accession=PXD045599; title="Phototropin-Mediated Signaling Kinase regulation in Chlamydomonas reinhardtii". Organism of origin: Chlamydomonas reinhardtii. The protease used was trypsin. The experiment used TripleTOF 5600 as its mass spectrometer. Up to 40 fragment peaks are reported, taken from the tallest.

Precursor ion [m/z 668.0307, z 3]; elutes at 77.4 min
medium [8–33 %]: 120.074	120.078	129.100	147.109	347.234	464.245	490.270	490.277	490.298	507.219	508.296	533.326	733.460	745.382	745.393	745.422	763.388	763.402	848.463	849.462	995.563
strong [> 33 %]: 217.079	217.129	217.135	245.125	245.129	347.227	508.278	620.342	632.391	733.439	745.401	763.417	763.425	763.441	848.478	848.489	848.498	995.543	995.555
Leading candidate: LGHTVPSAPFFDTVSVTVK - fairly high
Mods: none
Formula: C93H144N22O27
Calculated monoisotopic mass: 2001.0571 Da
Explained intensity: 34%
Bonds covered: 8 of 18
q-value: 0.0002
Protein: Glycine cleavage system P protein (CHLRE_12g534800v5, A8IVM9)
Precursor neutral mass: 2001.070 Da
Order taken from the database: L1-V5, P6-A8, P9-F10, S15-V16, T17-K19
Labelled peaks: b8 763.417; y8 848.478; y11++ 620.342; y6 632.391; y9 995.543; y3 347.227; y7 733.439; b8-H2O 745.401; F immonium 120.078; b5-H2O 490.277; b5 508.296; y5 533.326